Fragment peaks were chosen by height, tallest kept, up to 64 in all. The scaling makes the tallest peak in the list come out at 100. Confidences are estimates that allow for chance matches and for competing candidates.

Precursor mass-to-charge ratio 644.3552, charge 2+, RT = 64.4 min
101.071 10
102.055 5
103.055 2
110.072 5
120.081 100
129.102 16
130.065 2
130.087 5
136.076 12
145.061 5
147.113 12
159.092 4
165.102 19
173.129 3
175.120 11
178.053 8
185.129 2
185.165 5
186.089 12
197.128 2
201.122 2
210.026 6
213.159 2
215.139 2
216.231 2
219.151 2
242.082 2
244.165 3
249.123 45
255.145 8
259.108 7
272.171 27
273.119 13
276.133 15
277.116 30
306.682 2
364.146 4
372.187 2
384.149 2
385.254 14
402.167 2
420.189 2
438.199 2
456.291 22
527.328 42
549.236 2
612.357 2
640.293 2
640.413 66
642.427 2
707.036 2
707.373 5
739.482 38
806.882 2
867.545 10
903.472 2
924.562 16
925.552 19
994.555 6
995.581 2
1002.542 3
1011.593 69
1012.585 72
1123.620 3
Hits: no reliable match

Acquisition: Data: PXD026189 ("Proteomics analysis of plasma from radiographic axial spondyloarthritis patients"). Taxon: Homo sapiens. Recorded for this sample: material: depleted plasma; time: baseline; treatment: none (pre-treatment); clinical group: axial spondyloarthritis, responder. Proteins were digested with trypsin. The data come from Q Exactive HF.